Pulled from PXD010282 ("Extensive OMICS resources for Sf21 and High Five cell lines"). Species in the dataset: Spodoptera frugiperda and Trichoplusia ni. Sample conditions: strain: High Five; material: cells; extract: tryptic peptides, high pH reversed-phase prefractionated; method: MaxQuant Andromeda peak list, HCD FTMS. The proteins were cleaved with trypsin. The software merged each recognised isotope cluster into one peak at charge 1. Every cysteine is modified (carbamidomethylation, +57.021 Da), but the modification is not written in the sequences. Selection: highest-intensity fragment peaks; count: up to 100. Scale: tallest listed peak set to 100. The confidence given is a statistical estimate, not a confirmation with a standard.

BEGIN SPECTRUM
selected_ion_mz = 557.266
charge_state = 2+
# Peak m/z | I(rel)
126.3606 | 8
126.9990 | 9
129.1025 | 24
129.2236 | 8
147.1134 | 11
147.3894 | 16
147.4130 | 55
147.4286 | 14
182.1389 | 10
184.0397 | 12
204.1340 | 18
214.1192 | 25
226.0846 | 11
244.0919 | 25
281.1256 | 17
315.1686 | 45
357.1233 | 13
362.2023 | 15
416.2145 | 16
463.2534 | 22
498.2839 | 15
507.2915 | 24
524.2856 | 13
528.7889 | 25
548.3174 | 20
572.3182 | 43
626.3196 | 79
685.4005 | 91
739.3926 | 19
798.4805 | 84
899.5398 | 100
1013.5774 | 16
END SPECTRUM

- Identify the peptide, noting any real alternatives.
  ENMIYTSQK [0.99]

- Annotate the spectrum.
  y1 (147.1134) | y3 (362.2023) | y4 (463.2534) | y5 (626.3196) | y6 (739.3926) | b2 (244.0919) | y1-H2O (129.1025) | b2-H2O (226.0846) | b3-H2O (357.1233)

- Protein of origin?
  Uncharacterized protein LOC113501752 (LOC113501752, A0A7E5WDI8, Trichoplusia ni), residues 908 to 916.

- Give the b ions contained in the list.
  b2.